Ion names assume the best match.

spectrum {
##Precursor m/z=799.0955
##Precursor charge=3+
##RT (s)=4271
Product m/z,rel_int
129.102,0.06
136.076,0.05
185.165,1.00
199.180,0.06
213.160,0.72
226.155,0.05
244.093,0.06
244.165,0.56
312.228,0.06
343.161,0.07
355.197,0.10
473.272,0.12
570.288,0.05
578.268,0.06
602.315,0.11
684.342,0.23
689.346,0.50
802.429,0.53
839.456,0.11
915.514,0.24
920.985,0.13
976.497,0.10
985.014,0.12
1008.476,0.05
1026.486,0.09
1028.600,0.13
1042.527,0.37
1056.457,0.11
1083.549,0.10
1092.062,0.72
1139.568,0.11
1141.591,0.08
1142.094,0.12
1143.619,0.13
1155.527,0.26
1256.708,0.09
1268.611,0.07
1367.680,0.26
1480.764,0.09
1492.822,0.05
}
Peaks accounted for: none
Sequence: none found

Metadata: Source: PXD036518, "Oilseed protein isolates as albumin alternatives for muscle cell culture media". Alkaline extraction (pH 12.5), acid precipitation (pH 4.5), resolubilization at pH 7.2, 3 kDa ultrafiltration; DTT/IAA, S-trap trypsin digestion; nanoLC C18 100-min gradient, Orbitrap Exploris 480 DDA. The sample: organism: Brassica napus; material: rapeseed protein isolate; extract: alkaline extraction, acid precipitation, soluble at pH 7.2, ultrafiltration 3 kDa. The peptides result from digestion with trypsin. Which instrument and fragmentation? Orbitrap Exploris 480 and HCD.